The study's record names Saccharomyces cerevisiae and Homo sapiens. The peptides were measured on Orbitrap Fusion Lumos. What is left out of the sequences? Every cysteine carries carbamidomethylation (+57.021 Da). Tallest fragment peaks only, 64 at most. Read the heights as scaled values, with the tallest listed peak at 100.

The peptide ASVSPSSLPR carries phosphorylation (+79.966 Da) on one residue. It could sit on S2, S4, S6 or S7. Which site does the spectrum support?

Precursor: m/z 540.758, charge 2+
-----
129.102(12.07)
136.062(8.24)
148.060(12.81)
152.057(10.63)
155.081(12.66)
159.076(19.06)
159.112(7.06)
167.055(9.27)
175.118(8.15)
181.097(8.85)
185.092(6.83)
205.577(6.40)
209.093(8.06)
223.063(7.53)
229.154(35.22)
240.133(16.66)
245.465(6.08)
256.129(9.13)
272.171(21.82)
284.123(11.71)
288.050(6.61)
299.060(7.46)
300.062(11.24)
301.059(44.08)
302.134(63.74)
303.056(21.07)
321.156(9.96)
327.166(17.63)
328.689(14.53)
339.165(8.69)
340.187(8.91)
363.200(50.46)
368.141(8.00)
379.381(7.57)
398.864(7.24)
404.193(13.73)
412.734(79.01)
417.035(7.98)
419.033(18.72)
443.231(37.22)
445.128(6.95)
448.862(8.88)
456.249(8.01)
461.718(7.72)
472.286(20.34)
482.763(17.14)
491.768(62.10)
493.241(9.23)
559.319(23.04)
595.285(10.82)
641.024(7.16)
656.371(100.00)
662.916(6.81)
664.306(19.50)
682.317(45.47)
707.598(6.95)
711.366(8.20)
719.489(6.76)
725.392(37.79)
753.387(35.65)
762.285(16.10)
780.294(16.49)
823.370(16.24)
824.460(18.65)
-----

Position of the modification: S4. Written out: ASVS[+79.9663]PSSLPR. Looking at b2 at 159.076, y8²⁺ at 461.718 and y7 at 823.370, the match is with S4, not with S2. Supporting ion data: y6²⁺ at 328.689, y5 at 559.319 and y6 at 656.371. Fit: S4, not S6. y4 at 472.286, y5 at 559.319 and y6 at 656.371 will fit S4 but will not fit S7.

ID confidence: very high, 99%
Marked peaks: 175.12 [y1]; 272.17 [y2]; 472.29 [y4]; 559.32 [y5]; 656.37 [y6]; 328.69 [y6²⁺]; 823.37 [y7]; 461.72 [y8²⁺]; 159.08 [b2]; 725.39 [y7-H3PO4]; 363.20 [y7-H3PO4²⁺]; 824.46 [y8-H3PO4]; 412.73 [y8-H3PO4²⁺]; 456.25 [y9-H3PO4²⁺]; 240.13 [b3-H2O]; 327.17 [b4-H3PO4]; 711.37 [b8-H3PO4]; 491.77 [parent-H3PO4²⁺]; 185.09 [int. PS]